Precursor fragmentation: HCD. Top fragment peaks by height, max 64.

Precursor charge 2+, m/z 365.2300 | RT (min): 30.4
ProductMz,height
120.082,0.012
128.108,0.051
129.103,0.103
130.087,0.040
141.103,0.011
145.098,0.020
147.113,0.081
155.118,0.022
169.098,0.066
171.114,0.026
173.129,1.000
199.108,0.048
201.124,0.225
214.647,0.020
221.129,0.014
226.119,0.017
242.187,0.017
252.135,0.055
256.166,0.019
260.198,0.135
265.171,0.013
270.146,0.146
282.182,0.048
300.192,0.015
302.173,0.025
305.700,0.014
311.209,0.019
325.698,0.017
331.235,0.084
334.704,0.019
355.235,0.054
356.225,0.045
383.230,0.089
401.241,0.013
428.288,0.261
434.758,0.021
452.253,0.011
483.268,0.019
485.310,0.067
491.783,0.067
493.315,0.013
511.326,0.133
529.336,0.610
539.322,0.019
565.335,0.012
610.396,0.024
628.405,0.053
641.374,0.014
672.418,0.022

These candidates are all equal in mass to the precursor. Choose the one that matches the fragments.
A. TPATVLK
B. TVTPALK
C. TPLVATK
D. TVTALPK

B
b and y ions matched: 5 for A, 10 for B, 3 for C and 8 for D.

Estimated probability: 99%
Annotated peaks:
147.113,y1
260.198,y2
331.235,y3
428.288,y4
214.647,y4^2
529.336,y5
265.171,y5^2
628.405,y6
201.124,b2
302.173,b3
129.103,y1-H2O
130.087,y1-NH3
242.187,y2-H2O
511.326,y5-H2O
256.166,y5-H2O^2
610.396,y6-H2O
305.700,y6-H2O^2
452.253,b5-H2O
565.335,b6-H2O
173.129,a2
356.225,parent-H2O^2
141.103,int(PA-CO)
169.098,int(PA)
171.114,int(TP-CO)
199.108,int(TP)
252.135,int(TPA-H2O)
270.146,int(TPA)
282.182,int(PAL)
383.230,int(TPAL)